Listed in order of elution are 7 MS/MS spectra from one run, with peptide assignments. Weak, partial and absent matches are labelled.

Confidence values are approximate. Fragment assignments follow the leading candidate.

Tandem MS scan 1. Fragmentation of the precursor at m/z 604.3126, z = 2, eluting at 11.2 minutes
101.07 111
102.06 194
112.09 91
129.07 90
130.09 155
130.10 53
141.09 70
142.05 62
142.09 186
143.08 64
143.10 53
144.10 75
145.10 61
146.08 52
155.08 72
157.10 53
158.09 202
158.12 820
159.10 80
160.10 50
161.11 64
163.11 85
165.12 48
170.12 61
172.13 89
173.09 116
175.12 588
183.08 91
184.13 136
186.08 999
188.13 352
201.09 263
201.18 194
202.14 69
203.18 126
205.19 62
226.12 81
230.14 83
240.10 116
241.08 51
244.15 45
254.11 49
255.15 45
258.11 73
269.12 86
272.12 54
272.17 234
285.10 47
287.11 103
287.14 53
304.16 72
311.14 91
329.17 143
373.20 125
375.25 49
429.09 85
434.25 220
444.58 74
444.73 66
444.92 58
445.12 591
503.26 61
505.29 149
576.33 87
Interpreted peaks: {"175.12": "y1 +R", "304.16": "y2 +E", "503.26": "y4 +QA", "434.25": "b1 +[+304.2054]-E", "505.29": "b2 +A", "576.33": "b3 +A", "158.09": "y1-NH3", "287.14": "y2-NH3", "101.07": "imm. Q", "102.06": "imm. E", "112.09": "imm. R-NH3"}
Top hit: [+304.2054]-EAAEQAER, 95%
Modifications: an iTRAQ 8-plex tag on the N-terminus; Precursor error: -3.4 ppm; Explained intensity: 20%; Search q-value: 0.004; Order not fixed by the main ion series: Q5-A6

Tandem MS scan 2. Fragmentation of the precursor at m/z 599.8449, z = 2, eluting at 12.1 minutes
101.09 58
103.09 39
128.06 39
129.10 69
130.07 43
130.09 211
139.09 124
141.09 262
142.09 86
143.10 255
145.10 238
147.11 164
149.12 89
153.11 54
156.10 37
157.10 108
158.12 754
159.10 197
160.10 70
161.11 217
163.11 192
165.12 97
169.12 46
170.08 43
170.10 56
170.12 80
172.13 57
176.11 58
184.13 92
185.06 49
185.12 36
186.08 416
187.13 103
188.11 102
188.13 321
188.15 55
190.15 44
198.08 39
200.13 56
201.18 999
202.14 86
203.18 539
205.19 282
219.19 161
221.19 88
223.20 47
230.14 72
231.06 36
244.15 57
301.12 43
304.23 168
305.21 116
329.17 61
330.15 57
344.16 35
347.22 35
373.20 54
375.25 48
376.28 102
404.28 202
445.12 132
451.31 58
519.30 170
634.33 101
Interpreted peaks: no ion series assigned
Top hit: no confident match

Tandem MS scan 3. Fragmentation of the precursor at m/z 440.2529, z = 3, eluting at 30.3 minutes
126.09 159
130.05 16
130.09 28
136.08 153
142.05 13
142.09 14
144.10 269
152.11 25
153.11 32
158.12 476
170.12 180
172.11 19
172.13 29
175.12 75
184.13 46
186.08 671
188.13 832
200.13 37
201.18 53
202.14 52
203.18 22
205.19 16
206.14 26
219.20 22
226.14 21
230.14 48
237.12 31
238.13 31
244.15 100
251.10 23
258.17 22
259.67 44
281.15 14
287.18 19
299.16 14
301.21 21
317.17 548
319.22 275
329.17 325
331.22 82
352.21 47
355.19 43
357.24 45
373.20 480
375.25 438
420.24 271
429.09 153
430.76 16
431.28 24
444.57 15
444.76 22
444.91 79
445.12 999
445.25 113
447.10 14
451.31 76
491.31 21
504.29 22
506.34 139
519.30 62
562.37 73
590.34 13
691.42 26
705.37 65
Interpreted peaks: no ion series assigned
Top hit: no peptide assigned

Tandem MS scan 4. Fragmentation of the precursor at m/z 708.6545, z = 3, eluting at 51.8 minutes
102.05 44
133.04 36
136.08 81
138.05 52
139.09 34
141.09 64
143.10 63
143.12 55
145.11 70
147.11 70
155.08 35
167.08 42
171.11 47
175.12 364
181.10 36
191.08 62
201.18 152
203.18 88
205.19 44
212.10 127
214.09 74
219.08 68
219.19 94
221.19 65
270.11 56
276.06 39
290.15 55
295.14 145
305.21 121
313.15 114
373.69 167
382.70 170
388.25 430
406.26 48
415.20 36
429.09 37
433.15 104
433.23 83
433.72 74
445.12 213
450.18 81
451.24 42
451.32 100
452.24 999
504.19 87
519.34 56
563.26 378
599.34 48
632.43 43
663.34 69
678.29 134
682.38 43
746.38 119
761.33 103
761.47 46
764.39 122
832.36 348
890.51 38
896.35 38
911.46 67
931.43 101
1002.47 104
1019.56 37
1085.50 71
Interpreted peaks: no ion series assigned
Top hit: not identified

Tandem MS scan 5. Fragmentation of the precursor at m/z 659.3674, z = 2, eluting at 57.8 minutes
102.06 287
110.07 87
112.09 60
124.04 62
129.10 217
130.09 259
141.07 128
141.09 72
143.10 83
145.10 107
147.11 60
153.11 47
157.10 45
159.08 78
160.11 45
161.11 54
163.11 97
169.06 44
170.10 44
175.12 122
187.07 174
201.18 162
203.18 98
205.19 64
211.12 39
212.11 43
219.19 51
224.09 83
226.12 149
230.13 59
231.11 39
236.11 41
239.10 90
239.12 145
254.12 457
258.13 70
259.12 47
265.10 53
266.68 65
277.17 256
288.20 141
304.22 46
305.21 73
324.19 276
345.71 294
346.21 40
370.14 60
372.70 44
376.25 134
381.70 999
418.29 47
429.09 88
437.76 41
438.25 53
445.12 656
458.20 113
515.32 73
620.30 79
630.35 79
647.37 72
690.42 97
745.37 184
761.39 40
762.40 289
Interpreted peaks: no ion series assigned
Top hit: none found

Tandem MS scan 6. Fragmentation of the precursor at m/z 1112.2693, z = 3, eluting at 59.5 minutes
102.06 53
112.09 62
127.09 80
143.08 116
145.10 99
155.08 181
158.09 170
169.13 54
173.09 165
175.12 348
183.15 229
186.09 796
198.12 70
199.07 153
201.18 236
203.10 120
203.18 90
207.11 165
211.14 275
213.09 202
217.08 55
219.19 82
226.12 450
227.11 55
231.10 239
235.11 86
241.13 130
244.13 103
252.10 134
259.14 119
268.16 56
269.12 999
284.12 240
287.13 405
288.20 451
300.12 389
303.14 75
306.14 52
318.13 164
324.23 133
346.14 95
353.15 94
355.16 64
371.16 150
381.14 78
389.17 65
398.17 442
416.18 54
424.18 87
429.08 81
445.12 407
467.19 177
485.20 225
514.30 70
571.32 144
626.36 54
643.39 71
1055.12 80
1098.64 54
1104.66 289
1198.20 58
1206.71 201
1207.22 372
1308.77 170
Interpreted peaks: no ion series assigned
Top hit: unidentified

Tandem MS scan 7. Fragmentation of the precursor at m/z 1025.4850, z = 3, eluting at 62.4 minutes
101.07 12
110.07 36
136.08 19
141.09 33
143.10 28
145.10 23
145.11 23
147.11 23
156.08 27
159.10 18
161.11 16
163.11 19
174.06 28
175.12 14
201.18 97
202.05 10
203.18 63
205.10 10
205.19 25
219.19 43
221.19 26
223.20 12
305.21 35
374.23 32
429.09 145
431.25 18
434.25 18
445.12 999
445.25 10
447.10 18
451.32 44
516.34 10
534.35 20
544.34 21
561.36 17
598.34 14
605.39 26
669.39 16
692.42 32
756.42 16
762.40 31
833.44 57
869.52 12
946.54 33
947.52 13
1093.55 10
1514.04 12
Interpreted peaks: no ion series assigned
Top hit: not identified

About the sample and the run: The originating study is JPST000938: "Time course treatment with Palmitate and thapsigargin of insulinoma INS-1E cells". Organism: Rattus rattus. Recorded for this sample: material: INS-1E insulinoma cells; strain: INS-1E. Proteins were proteolysed with trypsin. Tandem mass spectra were obtained on LTQ Orbitrap Velos by means of HCD fragmentation.